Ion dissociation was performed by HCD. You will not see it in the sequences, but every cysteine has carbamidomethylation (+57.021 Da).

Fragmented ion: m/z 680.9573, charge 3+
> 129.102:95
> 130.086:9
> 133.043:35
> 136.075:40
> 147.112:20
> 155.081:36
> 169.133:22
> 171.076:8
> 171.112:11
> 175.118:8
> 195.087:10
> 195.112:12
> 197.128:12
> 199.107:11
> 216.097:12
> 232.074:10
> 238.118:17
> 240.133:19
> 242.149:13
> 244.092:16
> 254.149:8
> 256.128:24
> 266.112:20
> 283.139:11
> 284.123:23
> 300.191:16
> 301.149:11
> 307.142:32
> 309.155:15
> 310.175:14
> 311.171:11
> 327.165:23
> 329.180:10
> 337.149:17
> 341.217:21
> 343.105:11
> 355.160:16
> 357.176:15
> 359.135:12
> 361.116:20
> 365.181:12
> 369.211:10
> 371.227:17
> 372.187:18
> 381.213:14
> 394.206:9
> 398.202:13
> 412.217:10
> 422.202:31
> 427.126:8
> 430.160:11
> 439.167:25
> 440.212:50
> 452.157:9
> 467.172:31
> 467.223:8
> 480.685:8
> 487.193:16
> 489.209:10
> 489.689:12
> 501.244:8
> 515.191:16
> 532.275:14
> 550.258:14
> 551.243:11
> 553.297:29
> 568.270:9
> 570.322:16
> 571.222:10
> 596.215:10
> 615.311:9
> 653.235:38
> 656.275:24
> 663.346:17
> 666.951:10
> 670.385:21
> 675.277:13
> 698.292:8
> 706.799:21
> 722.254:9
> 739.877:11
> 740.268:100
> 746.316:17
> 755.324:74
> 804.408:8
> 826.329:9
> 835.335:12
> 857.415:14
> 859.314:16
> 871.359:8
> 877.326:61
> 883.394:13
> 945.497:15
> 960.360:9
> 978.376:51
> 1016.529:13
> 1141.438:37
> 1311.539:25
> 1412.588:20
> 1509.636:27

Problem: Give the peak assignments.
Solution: 147.11 -> y1 | 307.14 -> y2 | 467.17 -> y3 | 596.22 -> y4 | 653.24 -> y5 | 740.27 -> y6 | 877.33 -> y7 | 439.17 -> y7^2+ | 978.38 -> y8 | 489.69 -> y8^2+ | 1141.44 -> y9 | 571.22 -> y9^2+ | 1311.54 -> y11 | 656.28 -> y11^2+ | 1412.59 -> y12 | 706.80 -> y12^2+ | 1509.64 -> y13 | 755.32 -> y13^2+ | 835.34 -> y14^2+ | 301.15 -> b2 | 372.19 -> b3 | 129.10 -> y1-18 | 130.09 -> y1-17 | 722.25 -> y6-18 | 859.31 -> y7-18 | 430.16 -> y7-18^2+ | 960.36 -> y8-18 | 480.69 -> y8-18^2+ | 698.29 -> y12-17^2+ | 746.32 -> y13-18^2+ | 826.33 -> y14-18^2+ | 283.14 -> b2-18 | 284.12 -> b2-17 | 355.16 -> b3-17 | 515.19 -> b4-17 | 883.39 -> b8-17 | 675.28 -> p-17^3+ | 171.11 -> internal GL | 199.11 -> internal PT | 232.07 -> internal AC | 238.12 -> internal PTG-18 | 256.13 -> internal PTG | 343.11 -> internal EAC-18 | 359.14 -> internal CPT | 361.12 -> internal EAC | 369.21 -> internal PTGL | 489.21 -> internal YTHS | 532.28 -> internal PTGLY | 133.04 -> imm C(cam) | 136.08 -> imm Y

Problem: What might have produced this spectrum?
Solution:
#1 [Carbamyl]-KEACPTGLYTHSGECCK (prob. 0.99)

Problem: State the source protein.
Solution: Tumor necrosis factor receptor superfamily member 16 (NGFR, P08138), residues 29 to 45.

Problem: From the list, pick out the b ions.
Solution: b2 and b3.

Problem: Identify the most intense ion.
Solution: It is y6 at m/z 740.268: the last 6 residues (SGECCK), charge 1+.

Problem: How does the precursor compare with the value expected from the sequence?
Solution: Theory gives m/z 680.9573; the error is then +0.1 ppm.